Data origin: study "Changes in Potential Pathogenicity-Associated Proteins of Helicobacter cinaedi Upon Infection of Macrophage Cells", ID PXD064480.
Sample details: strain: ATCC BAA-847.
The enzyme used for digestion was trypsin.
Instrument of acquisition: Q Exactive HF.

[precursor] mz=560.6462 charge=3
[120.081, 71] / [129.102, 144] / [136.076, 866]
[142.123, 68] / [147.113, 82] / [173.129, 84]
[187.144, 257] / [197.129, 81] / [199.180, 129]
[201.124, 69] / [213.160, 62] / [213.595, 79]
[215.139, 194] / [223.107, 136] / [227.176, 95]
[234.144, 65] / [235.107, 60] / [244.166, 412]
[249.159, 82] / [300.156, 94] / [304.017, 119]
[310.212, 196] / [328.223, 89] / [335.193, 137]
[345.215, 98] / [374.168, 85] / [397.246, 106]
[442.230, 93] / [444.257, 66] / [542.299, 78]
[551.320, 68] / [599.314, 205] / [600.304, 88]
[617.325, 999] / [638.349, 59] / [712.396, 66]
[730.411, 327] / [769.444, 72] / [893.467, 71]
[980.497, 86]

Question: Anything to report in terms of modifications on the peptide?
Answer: No modifications to list.

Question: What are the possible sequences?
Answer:
1. ITLLSTASYIGTNTPK [0.99]

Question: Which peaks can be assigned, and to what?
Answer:
| m/z | ion |
|---|---|
| 129.102 | y(1)-H2O |
| 136.076 | imm(Y) |
| 147.113 | y(1) |
| 173.129 | internal LS-CO |
| 187.144 | a(2) |
| 197.129 | b(2)-H2O |
| 199.180 | internal LL-CO |
| 201.124 | internal LS |
| 215.139 | b(2) |
| 227.176 | internal LL |
| 244.166 | y(2) |
| 310.212 | b(3)-H2O |
| 328.223 | b(3) |
| 345.215 | y(3) |
| 374.168 | internal GTNT |
| 442.230 | y(4)-NH3 |
| 599.314 | y(6)-H2O |
| 600.304 | y(6)-NH3 |
| 617.325 | y(6) |
| 712.396 | y(7)-H2O |
| 730.411 | y(7) |
| 769.444 | b(8)-H2O |
| 893.467 | y(8) |
| 980.497 | y(9) |

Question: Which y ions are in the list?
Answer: y1, y2, y3, y6, y7, y8 and y9.

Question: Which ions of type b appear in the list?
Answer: b2 and b3.

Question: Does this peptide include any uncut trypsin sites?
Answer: Zero.